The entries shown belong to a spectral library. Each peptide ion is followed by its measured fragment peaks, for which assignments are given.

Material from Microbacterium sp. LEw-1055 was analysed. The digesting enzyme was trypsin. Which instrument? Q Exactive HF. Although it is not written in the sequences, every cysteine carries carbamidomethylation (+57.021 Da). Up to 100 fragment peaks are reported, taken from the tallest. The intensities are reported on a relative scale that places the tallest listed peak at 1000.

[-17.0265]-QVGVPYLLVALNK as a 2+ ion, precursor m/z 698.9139
1) mz:117.99, h:19
2) mz:129.10, h:1000, assignment:y1-H2O
3) mz:136.08, h:37, assignment:imm. Y
4) mz:147.11, h:71, assignment:y1
5) mz:183.11, h:142, assignment:a2
6) mz:211.11, h:188, assignment:b2
7) mz:226.12, h:39
8) mz:233.13, h:443
9) mz:233.15, h:26
10) mz:244.13, h:27, assignment:y2-NH3
11) mz:261.12, h:366
12) mz:261.16, h:128, assignment:y2
13) mz:268.13, h:29, assignment:b3
14) mz:278.15, h:21
15) mz:284.20, h:41, assignment:int. LVA
16) mz:299.17, h:23
17) mz:321.19, h:23
18) mz:339.20, h:438, assignment:a4
19) mz:367.20, h:66, assignment:b4
20) mz:374.20, h:281
21) mz:397.28, h:26, assignment:int. LLVA
22) mz:445.28, h:200, assignment:y4
23) mz:459.30, h:41
24) mz:487.29, h:183, assignment:int. PYLL
25) mz:544.34, h:117, assignment:y5
26) mz:558.33, h:70
27) mz:586.36, h:81, assignment:int. PYLLV
28) mz:629.40, h:21
29) mz:657.40, h:197
30) mz:770.51, h:162, assignment:y7
31) mz:771.50, h:29
32) mz:933.58, h:37, assignment:y8
33) mz:1030.63, h:253, assignment:y9
Match probability: 0.99